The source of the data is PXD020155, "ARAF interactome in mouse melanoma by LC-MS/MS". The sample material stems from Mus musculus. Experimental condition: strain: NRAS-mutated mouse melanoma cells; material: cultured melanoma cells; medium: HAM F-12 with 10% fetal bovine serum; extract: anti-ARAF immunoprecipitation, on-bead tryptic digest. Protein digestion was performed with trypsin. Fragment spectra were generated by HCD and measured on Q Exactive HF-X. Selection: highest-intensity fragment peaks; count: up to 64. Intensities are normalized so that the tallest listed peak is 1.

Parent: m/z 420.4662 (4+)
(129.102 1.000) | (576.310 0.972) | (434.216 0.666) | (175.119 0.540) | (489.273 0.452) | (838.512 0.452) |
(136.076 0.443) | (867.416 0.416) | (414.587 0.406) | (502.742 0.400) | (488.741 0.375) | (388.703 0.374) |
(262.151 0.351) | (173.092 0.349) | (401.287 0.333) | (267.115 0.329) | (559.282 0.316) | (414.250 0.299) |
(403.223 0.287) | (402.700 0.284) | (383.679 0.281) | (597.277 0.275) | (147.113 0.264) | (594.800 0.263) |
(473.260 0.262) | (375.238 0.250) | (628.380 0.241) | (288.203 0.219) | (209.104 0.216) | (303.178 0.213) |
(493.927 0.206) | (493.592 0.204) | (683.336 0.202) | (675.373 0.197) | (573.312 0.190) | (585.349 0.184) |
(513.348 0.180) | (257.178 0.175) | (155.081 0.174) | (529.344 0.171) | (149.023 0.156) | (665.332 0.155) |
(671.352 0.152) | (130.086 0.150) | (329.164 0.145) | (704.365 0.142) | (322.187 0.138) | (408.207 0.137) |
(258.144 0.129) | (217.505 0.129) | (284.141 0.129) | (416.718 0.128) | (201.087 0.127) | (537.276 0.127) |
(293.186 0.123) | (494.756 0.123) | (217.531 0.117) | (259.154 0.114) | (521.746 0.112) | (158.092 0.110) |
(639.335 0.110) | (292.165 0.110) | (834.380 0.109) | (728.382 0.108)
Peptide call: AEHERLMHVSNLSR
Confidence: confident, 99%
Modified residues: none | Elemental formula: C69H115N25O22S | Calculated mass: 1677.8369 Da | Precursor mass error: -0.7 ppm | Explained intensity: 35% | Bonds covered: 9 of 13 | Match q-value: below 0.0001 | Protein's organism: Mus musculus | Order not shown by the fragments: A1-E2, E4-M7
Peak labels:
* 158.092 = y1-NH3
* 173.092 = a2
* 175.119 = y1
* 201.087 = b2
* 262.151 = y2
* 375.238 = y3
* 434.216 = b7++
* 489.273 = y4
* 493.592 = y12+++
* 493.927 = y12+++ 13C
* 502.742 = b8++
* 559.282 = y5-NH3
* 576.310 = y5
* 671.352 = y11++
* 675.373 = y6
* 867.416 = b7
Further peaks fit a co-eluting peptide: AHLTNQYMQR, charge 3, m/z 421.21; its peaks: b2 209.104, y2 303.178, b3 322.187, b5 537.276, y4 597.277, b6 665.332